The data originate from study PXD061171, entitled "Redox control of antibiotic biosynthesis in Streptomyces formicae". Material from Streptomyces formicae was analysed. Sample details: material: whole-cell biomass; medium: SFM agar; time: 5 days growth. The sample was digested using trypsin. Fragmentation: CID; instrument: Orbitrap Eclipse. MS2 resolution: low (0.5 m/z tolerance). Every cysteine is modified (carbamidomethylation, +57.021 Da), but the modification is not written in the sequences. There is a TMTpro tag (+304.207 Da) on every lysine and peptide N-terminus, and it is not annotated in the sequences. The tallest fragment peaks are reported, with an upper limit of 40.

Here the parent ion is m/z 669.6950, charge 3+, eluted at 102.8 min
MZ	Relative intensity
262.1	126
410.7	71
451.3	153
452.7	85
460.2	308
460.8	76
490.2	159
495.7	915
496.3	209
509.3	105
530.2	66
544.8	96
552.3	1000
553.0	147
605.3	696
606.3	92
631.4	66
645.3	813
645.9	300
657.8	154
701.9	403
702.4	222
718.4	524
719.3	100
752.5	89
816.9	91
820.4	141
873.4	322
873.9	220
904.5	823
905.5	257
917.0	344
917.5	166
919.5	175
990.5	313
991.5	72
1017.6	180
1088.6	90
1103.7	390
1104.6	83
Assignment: LSEEGVAIWLDDLSR
How sure: high, 99%
Molecular formula: C83[13C]7H144N20[15N]2O29 | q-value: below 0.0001 | Protein: Transaldolase (tal, A0A291Q5R4) | Location: 8-22 | Taxon: Streptomyces formicae | Measured neutral mass: 2006.063 Da | Order not fixed by the main ion series: L1-G5
Ions assigned:
262.1,y2
410.7,b5(2+)
452.7,y7(2+)
460.2,b6(2+)
490.2,y4
495.7,b7(2+)
509.3,y8(2+)
544.8,y9(2+)
552.3,b8(2+)
605.3,y5
606.3,y5 13C
645.3,b9(2+)
701.9,b10(2+)
718.4,y6
719.3,y6 13C
816.9,b12(2+)
820.4,b5
873.4,b13(2+)
904.5,y7
905.5,y7 13C
917.0,b14(2+)
919.5,b6
990.5,b7
991.5,b7 13C
1017.6,y8
1088.6,y9
1103.7,b8
1104.6,b8 13C